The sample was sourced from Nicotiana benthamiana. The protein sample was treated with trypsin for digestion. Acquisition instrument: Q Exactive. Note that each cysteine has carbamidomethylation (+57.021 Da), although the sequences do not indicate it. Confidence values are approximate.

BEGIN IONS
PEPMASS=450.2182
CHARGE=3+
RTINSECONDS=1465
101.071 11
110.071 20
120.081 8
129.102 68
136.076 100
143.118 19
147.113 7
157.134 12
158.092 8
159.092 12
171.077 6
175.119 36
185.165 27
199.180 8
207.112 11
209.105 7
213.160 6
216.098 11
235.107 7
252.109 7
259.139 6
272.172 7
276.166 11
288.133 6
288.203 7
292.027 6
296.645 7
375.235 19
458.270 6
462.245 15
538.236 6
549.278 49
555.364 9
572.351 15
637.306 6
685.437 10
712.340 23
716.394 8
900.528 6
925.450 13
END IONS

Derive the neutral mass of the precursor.
The calculation (m/z − 1.00728) × 3 returns 1347.633 Da.

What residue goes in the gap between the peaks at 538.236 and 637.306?
The spacing of 99.070 matches valine (V), whose residue mass is 99.068.

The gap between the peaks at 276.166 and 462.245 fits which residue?
Gap 186.079: tryptophan (W), residue mass 186.079.

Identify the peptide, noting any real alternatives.
NTAHNVYSWTR
Conf.: 99%

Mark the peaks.
175.119,y1
276.166,y2
462.245,y3
549.278,y4
712.340,y5
925.450,y7
216.098,b2
538.236,b5
637.306,b6
158.092,y1-NH3
259.139,a3
209.105,int(AH)
252.109,int(HN)
288.133,int(WT)
110.071,immonium H
136.076,immonium Y
159.092,immonium W

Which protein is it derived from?
Uncharacterized protein LOC104222989 (LOC104222989, A0A1U7W609, Nicotiana sylvestris), residues 88 to 98 (shared; other genes: 2).

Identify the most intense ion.
m/z: 136.076 | Ion: immonium Y | Description: the immonium ion of tyrosine